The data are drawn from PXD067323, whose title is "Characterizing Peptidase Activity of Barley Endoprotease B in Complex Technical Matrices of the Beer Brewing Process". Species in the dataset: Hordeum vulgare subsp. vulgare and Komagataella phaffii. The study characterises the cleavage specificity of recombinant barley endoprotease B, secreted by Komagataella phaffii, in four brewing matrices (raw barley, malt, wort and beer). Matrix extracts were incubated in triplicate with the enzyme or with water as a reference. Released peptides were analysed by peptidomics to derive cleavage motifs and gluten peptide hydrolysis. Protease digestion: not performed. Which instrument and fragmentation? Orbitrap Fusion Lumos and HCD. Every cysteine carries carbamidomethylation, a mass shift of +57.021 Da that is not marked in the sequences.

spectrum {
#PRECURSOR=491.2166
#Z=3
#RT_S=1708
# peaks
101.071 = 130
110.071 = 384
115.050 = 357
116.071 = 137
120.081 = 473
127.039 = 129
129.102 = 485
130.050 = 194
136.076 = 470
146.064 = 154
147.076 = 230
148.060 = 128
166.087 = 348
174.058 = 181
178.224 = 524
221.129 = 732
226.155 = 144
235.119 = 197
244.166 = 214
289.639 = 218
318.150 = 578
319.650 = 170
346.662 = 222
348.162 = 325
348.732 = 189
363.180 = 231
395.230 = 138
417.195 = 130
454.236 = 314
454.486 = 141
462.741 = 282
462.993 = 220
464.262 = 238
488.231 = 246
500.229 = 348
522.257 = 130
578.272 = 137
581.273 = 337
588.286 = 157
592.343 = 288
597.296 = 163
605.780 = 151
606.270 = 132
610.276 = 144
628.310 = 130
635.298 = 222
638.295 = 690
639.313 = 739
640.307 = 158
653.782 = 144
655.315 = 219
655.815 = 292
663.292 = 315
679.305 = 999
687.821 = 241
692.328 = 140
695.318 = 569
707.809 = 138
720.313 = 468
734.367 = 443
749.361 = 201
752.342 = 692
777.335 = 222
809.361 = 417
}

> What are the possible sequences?
1) GGGGRDYGGGGGRDSF | 99%

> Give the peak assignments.
y1	166.09
y5	581.27
y6	638.30
y6++	319.65
y7	695.32
y7++	348.16
y8	752.34
y9	809.36
y14++	679.31
y15++	707.81
b2	115.05
b6	500.23
b7	663.29
b8	720.31
b9	777.34
b14++	610.28
b15++	653.78
a7	635.30
immonium F	120.08
immonium Y	136.08

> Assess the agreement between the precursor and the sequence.
The deviation from the calculated m/z of 491.2151 is +3.0 ppm.

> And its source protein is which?
RRM domain-containing protein (LOC123445204, A0A8I6Y0W7, Hordeum vulgare), residues 153 to 168.